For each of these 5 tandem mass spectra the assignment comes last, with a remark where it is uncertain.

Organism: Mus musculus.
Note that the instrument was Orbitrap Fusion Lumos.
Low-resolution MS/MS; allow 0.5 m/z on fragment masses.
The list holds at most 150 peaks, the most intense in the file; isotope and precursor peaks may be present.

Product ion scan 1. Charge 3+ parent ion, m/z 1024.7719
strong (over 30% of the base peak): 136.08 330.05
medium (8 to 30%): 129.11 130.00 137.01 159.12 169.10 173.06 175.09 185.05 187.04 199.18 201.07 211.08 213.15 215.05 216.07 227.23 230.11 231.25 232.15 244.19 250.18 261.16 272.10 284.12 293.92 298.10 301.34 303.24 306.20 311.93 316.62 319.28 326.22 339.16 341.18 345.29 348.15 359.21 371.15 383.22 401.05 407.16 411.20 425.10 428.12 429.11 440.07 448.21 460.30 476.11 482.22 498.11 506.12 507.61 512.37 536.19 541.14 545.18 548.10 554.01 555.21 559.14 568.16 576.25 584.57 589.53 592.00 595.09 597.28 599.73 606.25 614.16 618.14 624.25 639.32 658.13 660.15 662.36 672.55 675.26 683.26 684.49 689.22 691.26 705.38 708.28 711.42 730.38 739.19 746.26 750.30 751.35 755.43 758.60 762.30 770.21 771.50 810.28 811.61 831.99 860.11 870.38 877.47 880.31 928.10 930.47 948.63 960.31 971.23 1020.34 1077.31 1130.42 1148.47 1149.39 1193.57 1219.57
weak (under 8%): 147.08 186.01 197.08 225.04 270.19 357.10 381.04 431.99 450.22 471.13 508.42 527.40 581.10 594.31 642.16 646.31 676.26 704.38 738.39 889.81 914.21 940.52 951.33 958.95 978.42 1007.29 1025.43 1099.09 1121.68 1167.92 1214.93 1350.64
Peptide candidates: unknown

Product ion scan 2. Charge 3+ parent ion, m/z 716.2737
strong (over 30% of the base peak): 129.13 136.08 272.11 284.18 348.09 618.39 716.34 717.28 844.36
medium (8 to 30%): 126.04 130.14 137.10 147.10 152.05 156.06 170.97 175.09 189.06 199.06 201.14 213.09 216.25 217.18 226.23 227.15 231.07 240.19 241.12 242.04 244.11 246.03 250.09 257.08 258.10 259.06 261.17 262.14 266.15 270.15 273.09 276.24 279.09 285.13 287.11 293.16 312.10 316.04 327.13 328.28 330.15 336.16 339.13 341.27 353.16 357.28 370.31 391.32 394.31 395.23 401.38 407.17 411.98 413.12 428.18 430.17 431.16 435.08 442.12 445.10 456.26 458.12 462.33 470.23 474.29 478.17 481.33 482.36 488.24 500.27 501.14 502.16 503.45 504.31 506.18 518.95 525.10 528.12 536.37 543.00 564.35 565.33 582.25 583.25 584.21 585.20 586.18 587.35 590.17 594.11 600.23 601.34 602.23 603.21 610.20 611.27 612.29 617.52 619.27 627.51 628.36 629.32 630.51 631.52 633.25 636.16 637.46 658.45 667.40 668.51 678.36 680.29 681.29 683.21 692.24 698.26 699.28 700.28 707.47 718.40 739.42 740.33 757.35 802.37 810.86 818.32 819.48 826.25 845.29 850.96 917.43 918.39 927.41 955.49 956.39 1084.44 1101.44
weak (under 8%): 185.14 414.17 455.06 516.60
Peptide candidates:
1) ES[Phospho]PDGSYTEEQSQESEHK (55%)
2) ESPDGS[Phospho]YTEEQSQESEHK (35%)
3) ESPDGSYT[Phospho]EEQSQESEHK (10%)
Same sequence; the site is what is uncertain.
Fragment matches (top candidate): 147.10 -> y1, 284.18 -> y2, 500.27 -> y4, 629.32 -> y5, 757.35 -> y6, 844.36 -> y7, 1101.44 -> y9, 129.13 -> y1-H2O, 199.06 -> b2-H3PO4, 136.08 -> immonium Y, 630.51 -> y5 M+1, 845.29 -> y7 M+1

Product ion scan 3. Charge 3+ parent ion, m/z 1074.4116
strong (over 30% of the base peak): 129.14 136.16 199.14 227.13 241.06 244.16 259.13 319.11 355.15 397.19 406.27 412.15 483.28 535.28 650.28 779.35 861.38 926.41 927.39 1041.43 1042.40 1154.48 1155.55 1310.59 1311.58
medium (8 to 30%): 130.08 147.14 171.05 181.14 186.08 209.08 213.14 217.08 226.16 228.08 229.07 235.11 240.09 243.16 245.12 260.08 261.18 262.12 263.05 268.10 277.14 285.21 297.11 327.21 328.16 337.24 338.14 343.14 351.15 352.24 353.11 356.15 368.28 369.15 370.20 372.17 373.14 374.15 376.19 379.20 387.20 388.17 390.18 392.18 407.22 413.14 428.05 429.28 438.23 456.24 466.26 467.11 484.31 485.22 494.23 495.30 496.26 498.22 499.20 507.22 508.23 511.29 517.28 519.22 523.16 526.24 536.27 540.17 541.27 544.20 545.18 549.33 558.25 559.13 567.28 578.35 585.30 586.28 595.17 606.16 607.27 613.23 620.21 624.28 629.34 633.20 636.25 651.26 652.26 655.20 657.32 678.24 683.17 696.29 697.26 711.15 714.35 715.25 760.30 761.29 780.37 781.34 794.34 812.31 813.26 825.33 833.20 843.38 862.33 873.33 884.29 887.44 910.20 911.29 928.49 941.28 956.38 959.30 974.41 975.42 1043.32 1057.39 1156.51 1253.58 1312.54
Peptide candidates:
1) TS[Phospho]ESS[Phospho]EEFLEEEPEQGVIDFEDESGDK (35%)
2) TSES[Phospho]S[Phospho]EEFLEEEPEQGVIDFEDESGDK (30%)
3) TS[Phospho]ES[Phospho]SEEFLEEEPEQGVIDFEDESGDK (20%)
4) T[Phospho]SESS[Phospho]EEFLEEEPEQGVIDFEDESGDK (5%)
Same sequence; the site is what is uncertain.
Fragment matches (top candidate): 147.14 -> y1, 262.12 -> y2, 319.11 -> y3, 406.27 -> y4, 535.28 -> y5, 650.28 -> y6, 779.35 -> y7, 926.41 -> y8, 1041.43 -> y9, 1154.48 -> y10, 1253.58 -> y11, 1310.59 -> y12, 910.20 -> b7, 1057.39 -> b8, 956.38 -> b15++, 129.14 -> y1-H2O, 388.17 -> y4-H2O, 517.28 -> y5-H2O, 761.29 -> y7-H2O, 387.20 -> b4-H3PO4, 683.17 -> b6-H3PO4, 812.31 -> b7-H3PO4, 959.30 -> b8-H3PO4, 843.38 -> b14-H3PO4++, 241.06 -> a2, 407.22 -> y4 M+1, 536.27 -> y5 M+1, 651.26 -> y6 M+1, 780.37 -> y7 M+1, 813.26 -> b7-H3PO4 M+1, 911.29 -> b7 M+1, 927.39 -> y8 M+1, 1155.55 -> y10 M+1, 1311.58 -> y12 M+1

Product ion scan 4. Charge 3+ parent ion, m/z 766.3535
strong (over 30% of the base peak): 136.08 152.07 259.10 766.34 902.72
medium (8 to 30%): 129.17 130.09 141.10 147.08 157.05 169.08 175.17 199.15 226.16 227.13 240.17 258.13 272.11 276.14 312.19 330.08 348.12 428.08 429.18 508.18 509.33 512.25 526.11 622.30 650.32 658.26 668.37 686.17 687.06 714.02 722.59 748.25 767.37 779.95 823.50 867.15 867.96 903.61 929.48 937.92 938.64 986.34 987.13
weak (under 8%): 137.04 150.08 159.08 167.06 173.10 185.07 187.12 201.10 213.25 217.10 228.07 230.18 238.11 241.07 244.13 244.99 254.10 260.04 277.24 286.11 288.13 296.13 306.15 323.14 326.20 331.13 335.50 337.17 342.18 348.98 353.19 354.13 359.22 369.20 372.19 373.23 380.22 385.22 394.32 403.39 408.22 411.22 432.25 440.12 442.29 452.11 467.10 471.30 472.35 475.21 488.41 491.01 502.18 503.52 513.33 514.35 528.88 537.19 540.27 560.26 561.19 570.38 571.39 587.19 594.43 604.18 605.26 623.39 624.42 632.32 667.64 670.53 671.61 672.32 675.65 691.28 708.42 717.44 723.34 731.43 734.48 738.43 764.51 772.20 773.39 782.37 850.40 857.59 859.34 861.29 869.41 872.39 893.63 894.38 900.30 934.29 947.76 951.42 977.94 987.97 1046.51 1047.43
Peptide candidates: not identified

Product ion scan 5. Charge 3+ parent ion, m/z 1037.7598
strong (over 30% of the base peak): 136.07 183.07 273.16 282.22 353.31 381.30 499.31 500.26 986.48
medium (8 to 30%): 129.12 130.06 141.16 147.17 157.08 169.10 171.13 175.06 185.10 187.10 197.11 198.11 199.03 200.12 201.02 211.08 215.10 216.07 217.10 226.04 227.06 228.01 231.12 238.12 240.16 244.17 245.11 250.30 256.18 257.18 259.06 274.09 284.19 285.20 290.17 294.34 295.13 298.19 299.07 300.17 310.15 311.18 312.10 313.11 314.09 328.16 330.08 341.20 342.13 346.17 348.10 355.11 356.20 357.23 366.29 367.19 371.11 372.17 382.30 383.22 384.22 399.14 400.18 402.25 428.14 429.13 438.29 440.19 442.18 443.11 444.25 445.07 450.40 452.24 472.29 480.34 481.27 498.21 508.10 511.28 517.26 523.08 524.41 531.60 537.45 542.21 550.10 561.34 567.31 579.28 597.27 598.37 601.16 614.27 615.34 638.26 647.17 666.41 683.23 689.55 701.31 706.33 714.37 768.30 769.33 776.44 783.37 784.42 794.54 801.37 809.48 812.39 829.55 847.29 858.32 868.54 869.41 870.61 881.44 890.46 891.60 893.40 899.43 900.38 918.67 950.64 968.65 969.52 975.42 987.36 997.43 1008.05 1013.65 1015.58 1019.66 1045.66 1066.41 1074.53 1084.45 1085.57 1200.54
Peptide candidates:
1) VPIAVGESDFENLNTEDVS[Phospho]SESDPEGS[Phospho]K (45%)
2) VPIAVGESDFENLNTEDVSS[Phospho]ESDPEGS[Phospho]K (40%)
3) VPIAVGESDFENLNTEDVSSES[Phospho]DPEGS[Phospho]K (10%)
Same sequence; the site is what is uncertain.
Fragment matches (top candidate): 147.17 -> y1, 314.09 -> y2, 371.11 -> y3, 500.26 -> y4, 597.27 -> y5, 197.11 -> b2, 381.30 -> b4, 480.34 -> b5, 537.45 -> b6, 666.41 -> b7, 868.54 -> b9, 1015.58 -> b10, 1200.54 -> b22++, 129.12 -> y1-H2O, 273.16 -> y3-H3PO4, 402.25 -> y4-H3PO4, 499.31 -> y5-H3PO4, 579.28 -> y5-H2O, 614.27 -> y6-H3PO4, 701.31 -> y7-H3PO4, 1084.45 -> y10-H3PO4, 282.22 -> a3, 353.31 -> a4, 382.30 -> b4 M+1, 869.41 -> b9 M+1, 1085.57 -> y10-H3PO4 M+1